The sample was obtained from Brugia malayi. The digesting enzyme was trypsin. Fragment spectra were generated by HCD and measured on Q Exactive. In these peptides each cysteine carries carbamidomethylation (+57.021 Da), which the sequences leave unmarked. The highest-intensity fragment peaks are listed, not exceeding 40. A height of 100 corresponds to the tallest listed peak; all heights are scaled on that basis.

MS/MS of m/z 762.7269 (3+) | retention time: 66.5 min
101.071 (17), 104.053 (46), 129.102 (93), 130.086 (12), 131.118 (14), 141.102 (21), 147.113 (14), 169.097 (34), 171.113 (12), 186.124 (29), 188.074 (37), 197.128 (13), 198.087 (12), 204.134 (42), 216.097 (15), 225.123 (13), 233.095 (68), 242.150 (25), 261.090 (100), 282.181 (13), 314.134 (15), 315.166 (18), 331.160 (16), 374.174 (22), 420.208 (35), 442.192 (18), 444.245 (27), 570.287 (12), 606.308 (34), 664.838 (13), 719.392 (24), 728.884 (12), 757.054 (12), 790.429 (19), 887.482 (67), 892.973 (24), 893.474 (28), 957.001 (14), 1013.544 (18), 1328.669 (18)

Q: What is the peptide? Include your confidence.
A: MELQNTLKPTDQPALSVSEGK
Conf.: 99%

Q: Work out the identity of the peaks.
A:
ion	m/z
immonium Q	101.07
immonium M	104.05
y_1-H2O	129.10
y_1-NH3	130.09
int(PA-CO)	141.10
y_1	147.11
int(PA)	169.10
y_2-H2O	186.12
int(NT-H2O)	198.09
y_2	204.13
int(NT)	216.10
a_2	233.10
int(LQ)	242.15
b_2	261.09
int(PAL)	282.18
int(PTD)	314.13
y_3-H2O	315.17
b_3	374.17
y_4	420.21
int(PTDQ)	442.19
y_9²⁺	444.25
b_10-NH3²⁺	570.29
y_6	606.31
y_13²⁺	664.84
y_7	719.39
y_14²⁺	728.88
p-NH3³⁺	757.05
y_8	790.43
y_9	887.48
y_17²⁺	892.97
y_17²⁺+i	893.47
y_18²⁺	957.00
y_19²⁺	1013.54
y_13	1328.67

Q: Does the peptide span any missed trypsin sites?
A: It has none.